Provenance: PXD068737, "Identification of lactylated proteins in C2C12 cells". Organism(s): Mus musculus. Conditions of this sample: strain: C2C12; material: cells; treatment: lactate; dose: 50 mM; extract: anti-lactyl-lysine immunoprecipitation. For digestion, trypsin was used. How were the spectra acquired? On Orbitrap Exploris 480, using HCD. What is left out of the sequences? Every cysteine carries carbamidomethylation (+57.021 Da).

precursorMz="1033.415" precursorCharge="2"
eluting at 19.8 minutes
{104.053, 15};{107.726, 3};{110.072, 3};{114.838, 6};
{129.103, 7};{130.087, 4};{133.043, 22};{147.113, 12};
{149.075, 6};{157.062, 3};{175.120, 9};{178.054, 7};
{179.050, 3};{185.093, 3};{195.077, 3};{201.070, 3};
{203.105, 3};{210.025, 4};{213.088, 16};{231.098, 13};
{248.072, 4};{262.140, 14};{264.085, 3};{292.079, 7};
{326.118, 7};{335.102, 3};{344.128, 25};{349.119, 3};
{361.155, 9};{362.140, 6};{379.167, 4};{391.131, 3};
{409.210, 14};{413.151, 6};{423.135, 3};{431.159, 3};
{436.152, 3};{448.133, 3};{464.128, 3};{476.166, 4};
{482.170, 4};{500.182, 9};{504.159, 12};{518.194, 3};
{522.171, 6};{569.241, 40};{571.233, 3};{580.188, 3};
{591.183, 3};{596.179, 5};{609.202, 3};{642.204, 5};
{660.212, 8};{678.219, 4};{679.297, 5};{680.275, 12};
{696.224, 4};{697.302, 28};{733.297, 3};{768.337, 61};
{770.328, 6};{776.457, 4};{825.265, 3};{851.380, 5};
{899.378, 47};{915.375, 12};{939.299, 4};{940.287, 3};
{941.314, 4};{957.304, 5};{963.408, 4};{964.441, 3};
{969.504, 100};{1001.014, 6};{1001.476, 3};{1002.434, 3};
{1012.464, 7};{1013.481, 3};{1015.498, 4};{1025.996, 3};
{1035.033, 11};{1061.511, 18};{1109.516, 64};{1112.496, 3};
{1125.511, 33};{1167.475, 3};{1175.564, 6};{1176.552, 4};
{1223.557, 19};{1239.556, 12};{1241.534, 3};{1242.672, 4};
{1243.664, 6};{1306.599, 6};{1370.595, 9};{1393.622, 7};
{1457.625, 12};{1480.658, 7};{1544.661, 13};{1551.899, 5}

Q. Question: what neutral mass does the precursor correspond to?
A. It is 2064.815 Da, since (m/z − 1.00728) × 2 gives that value.

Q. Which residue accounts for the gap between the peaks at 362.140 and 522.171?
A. The residue matching the gap of 160.031 is cysteine (C) with carbamidomethylation, residue mass 160.031.

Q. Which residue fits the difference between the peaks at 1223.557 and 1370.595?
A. The step is 147.038; methionine (M) with oxidation has residue mass 147.035 and matches it.

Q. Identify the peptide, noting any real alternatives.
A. ETMCSSM[+15.9949]NPIMAQCFDK
Confidence in the match: very strong, 99%
Not ruled out: n/a

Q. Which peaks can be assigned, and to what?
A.
1109.516,y9
768.337,y6
899.378,y7
569.241,y4
697.302,y5
344.128,b3-H2O
133.043,immonium C(cam)
1223.557,y10
213.088,b2-H2O
104.053,immonium M
409.210,y3
262.140,y2
1544.661,y13
231.098,b2
504.159,b4-H2O
680.275,y5-NH3
1457.625,y12
147.113,y1
1370.595,y11
292.079,internal MC
1393.622,y12-CH4SO
1012.464,y8
1480.658,y13-CH4SO
129.103,y1-H2O
522.171,b4
1306.599,y11-CH4SO
362.140,b3
130.087,y1-NH3
678.219,b6-H2O
248.072,internal CS
939.299,b8-H2O
335.102,internal CSS
940.287,b8-NH3
203.105,a2
423.135,internal CFD
436.152,internal SSM[+15.9949]N
349.119,internal SM[+15.9949]N
264.085,internal MC-CO
825.265,b7-H2O
609.202,b5

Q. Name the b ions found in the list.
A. b2, b3, b4 and b5.